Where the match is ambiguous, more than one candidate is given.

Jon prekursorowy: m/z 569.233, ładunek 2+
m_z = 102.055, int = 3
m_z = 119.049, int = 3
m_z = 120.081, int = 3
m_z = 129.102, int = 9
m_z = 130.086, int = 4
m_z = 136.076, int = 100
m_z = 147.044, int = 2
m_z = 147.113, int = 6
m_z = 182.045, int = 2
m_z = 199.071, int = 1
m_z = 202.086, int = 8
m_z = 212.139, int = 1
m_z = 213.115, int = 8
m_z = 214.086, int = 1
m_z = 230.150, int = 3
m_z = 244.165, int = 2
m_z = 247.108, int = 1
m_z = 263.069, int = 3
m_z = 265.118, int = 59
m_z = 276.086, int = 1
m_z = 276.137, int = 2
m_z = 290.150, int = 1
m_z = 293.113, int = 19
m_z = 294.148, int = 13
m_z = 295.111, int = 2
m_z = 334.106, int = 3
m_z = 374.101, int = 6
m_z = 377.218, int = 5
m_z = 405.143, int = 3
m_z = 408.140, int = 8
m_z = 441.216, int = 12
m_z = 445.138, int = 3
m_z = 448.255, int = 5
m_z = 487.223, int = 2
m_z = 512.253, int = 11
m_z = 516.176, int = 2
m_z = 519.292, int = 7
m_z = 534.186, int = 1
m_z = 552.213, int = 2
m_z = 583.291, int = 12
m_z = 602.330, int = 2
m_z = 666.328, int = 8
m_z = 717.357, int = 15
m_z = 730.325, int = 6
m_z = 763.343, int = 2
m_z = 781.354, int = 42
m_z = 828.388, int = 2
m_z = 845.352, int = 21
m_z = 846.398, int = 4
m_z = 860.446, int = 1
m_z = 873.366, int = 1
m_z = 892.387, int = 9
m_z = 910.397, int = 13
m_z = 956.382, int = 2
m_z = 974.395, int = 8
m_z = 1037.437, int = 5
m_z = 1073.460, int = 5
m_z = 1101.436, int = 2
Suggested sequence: YEDM(ox)AAFM(ox)K (prob. 99%)
Molecular formula: C49H72N10O17S2
Calculated monoisotopic mass: 1136.4518 Da
Share of listed intensity explained: 80%
Backbone bonds with an ion: 8 of 8
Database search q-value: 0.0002
From protein: 14-3-3 protein sigma (SFN, P31947)
Organism: Homo sapiens
Neutral mass: 1136.451 Da
Order taken from the database: none
Annotation:
m/z 136.076: imm. Y
m/z 265.118: a2
m/z 781.354: y7-CH4SO
m/z 845.352: y7
m/z 293.113: b2
m/z 910.397: y8-CH4SO
m/z 294.148: y2
m/z 583.291: y5
m/z 441.216: y3
m/z 512.253: y4
m/z 129.102: y1-H2O
m/z 666.328: y6-CH4SO
m/z 408.140: b3
m/z 974.395: y8
m/z 519.292: y5-CH4SO
m/z 147.113: y1
m/z 730.325: y6
m/z 448.255: y4-CH4SO
m/z 377.218: y3-CH4SO
m/z 130.086: y1-NH3
m/z 405.143: DM(ox)AA internal
m/z 102.055: imm. E
m/z 230.150: y2-CH4SO
m/z 334.106: DM(ox)A internal
m/z 120.081: imm. F
m/z 263.069: DM(ox) internal
m/z 295.111: FM(ox) internal
m/z 276.137: y2-H2O
m/z 956.382: y8-H2O
m/z 290.150: AAF internal

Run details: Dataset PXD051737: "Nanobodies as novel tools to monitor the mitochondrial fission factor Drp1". Species: Homo sapiens. Experimental condition: strain: U2OS; material: cell lysate pull-down (bound fraction); extract: nanotrap immunoprecipitation. Protein digestion was performed with trypsin. Instrument: Q Exactive HF. Peaks come from MaxQuant's processed lists, in which most multiply charged fragments are given as 1+.